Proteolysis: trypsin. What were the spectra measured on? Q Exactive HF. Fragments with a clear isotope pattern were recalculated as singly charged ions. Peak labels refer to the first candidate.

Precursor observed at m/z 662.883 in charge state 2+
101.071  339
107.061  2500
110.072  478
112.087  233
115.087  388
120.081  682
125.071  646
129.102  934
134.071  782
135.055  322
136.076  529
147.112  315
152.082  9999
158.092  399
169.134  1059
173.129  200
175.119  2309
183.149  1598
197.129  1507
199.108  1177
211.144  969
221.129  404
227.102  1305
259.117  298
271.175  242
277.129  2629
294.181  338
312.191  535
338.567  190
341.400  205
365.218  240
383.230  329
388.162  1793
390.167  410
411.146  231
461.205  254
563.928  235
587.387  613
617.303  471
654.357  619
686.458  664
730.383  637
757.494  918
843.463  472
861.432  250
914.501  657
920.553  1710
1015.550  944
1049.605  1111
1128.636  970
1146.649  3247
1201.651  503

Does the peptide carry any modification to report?
Negative.

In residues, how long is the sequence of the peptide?
It has 12 residues.

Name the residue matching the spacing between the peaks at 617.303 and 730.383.
The two peaks differ by 113.080; this matches leucine or isoleucine (L/I), residue mass 113.084.

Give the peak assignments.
{"imm(Q)": 101.071, "imm(R-NH3)": 112.087, "y_1-NH3+": 158.092, "a_2+": 169.134, "y_1+": 175.119, "b_2+": 197.129, "y_5+": 617.303, "p-NH3++": 654.357, "y_6+": 730.383, "y_7+": 843.463, "y_8+": 914.501, "y_9+": 1015.550, "y_10+": 1128.636}

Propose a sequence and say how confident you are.
VPLTALLQEQGR
Match probability: 99%

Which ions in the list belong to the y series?
y1, y5, y6, y7, y8, y9 and y10.

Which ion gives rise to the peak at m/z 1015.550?
m/z 1015.550 represents y_9+, namely the last 9 residues (TALLQEQGR), charge 1+.

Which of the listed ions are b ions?
b2.